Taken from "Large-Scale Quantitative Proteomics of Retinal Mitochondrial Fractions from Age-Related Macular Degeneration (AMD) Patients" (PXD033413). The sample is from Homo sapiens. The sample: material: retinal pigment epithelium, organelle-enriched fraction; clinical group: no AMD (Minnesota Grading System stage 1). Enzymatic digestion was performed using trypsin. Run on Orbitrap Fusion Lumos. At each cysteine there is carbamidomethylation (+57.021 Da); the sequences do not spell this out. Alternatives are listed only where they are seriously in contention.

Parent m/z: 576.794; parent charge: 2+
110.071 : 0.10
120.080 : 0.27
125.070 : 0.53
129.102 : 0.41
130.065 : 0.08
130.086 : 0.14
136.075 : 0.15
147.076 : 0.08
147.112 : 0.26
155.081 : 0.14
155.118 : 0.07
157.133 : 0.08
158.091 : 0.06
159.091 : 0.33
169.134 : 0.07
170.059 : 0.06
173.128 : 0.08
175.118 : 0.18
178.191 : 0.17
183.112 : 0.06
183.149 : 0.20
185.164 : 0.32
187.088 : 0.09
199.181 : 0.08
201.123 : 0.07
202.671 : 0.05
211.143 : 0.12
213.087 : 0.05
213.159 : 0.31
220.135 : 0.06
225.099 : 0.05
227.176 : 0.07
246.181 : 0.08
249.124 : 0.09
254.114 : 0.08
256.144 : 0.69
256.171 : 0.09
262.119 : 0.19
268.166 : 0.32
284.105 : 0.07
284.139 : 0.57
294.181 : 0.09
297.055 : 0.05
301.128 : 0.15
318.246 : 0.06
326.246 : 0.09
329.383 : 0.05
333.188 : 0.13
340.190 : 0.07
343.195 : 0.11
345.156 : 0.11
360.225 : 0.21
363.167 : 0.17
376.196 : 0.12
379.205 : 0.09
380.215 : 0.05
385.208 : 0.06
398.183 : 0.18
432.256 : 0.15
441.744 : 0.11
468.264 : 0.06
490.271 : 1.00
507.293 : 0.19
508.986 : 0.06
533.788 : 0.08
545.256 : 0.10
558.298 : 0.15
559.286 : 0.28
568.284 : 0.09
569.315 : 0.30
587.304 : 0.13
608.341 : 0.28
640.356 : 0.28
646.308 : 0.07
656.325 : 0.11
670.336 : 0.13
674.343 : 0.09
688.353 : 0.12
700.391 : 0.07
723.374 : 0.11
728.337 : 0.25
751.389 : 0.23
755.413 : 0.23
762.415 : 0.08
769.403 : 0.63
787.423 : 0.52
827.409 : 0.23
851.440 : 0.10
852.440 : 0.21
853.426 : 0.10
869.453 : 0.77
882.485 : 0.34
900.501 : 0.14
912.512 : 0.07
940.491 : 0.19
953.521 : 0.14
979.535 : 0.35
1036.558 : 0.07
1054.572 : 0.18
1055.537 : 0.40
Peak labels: 120.080 [imm F]; 129.102 [y1-H2O]; 130.086 [y1-NH3]; 147.112 [y1]; 159.091 [imm W]; 246.181 [y2]; 256.144 [a2]; 284.139 [b2]; 343.195 [y3-NH3]; 345.156 [int. NFT-H2O]; 360.225 [y3]; 363.167 [int. NFT]; 398.183 [b3]; 490.271 [y4-NH3]; 507.293 [y4]; 545.256 [b4]; 568.284 [precursor-NH3^2]; 608.341 [y5]; 755.413 [y6]; 851.440 [y7-H2O]; 869.453 [y7]; 1055.537 [y8]
Shortlist:
- PWNFTFNVK: high
Elemental formula: C57H77N13O13
Calculated mass: 1151.5764 Da
Matched intensity: 37%
Neutral mass: 1151.573 Da
Cleavage: one end was not made by the enzyme
Order not shown by the fragments: none